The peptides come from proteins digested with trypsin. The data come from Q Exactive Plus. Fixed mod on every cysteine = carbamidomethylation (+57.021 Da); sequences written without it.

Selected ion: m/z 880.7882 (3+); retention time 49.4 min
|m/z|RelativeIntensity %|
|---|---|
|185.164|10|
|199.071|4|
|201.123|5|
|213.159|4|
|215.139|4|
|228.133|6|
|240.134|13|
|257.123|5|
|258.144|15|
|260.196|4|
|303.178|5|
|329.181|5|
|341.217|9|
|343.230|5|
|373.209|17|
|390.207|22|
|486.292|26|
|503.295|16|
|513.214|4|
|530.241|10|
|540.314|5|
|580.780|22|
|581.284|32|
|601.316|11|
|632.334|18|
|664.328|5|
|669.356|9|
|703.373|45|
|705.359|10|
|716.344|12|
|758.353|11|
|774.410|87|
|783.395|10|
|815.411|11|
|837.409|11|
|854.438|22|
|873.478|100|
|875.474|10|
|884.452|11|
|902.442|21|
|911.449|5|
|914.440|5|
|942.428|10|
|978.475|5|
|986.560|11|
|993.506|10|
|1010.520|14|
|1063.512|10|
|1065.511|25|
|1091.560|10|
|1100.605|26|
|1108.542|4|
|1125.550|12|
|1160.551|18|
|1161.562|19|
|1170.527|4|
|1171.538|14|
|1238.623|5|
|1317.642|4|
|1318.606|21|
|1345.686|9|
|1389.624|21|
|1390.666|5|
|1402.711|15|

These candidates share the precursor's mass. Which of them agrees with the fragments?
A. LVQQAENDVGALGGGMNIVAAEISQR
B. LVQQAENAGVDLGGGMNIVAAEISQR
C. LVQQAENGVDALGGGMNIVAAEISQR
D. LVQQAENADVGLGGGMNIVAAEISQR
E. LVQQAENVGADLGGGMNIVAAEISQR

The answer is B, LVQQAENAGVDLGGGMNIVAAEISQR. Per candidate, the matched b and y ions number 18 for A, 21 for B, 18 for C, 19 for D and 19 for E.

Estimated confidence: almost certain, 99%
Fragment ions: 873.478 y8 | 774.410 y7 | 703.373 y6 | 1100.605 y10 | 390.207 y3 | 854.438 b8 | 632.334 y5 | 503.295 y4 | 1402.711 y14 | 1010.520 b10 | 1125.550 b11 | 986.560 y9 | 837.409 b8-17 | 993.506 b10-17 | 185.164 a2 | 783.395 b7 | 1345.686 y13 | 669.356 b6 | 341.217 b3 | 228.133 int VQ | 540.314 b5 | 329.181 int ISQ | 257.123 int QQ | 911.449 b9 | 303.178 y2 | 1238.623 b12 | 201.123 int IS | 213.159 b2